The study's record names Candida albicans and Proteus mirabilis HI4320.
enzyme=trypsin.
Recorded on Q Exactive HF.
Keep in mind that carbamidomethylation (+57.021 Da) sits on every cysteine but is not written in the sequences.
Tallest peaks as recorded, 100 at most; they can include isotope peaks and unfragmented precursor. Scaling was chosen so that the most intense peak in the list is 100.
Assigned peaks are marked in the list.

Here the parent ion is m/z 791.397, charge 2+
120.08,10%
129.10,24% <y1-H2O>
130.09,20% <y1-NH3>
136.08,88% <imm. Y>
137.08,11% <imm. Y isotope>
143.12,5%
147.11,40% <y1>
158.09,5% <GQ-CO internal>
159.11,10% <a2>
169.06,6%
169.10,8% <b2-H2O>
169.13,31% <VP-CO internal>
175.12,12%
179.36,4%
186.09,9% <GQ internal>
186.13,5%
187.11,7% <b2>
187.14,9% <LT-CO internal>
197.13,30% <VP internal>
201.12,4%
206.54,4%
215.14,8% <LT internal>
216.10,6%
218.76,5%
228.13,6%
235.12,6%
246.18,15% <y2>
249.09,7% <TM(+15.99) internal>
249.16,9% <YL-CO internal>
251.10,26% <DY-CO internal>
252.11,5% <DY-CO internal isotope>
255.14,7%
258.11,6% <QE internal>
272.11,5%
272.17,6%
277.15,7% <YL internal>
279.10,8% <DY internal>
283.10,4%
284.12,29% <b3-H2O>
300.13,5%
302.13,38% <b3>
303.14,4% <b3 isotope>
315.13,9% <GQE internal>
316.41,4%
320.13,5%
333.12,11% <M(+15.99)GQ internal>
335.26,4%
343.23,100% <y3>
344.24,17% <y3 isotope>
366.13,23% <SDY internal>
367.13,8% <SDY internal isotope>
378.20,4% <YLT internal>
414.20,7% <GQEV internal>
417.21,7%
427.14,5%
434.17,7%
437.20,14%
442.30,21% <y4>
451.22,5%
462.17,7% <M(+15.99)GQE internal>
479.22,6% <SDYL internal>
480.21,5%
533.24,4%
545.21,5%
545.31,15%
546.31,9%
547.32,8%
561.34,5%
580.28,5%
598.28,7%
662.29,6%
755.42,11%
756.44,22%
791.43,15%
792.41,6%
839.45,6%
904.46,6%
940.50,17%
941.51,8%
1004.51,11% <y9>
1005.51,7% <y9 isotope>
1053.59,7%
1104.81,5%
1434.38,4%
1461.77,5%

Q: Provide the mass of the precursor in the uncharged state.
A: 1580.779 Da. Working: subtract the proton mass 1.00728 from the m/z, then multiply by 2.

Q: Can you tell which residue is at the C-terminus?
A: Residue: lysine (K).

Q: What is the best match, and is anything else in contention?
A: VSDYLTM(+15.99)GQEVPVK [very strong]

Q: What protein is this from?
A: Polyribonucleotide nucleotidyltransferase (pnp, B4F2C3, Proteus mirabilis), residues 662 to 675.

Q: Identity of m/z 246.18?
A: m/z 246.18 corresponds to y2, i.e. the last 2 residues (VK), charge 1+.

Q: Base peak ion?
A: The ion observed at m/z 343.23 is y3. It represents the last 3 residues (PVK), charge 1+.

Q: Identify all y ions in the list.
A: y1, y2, y3, y4 and y9.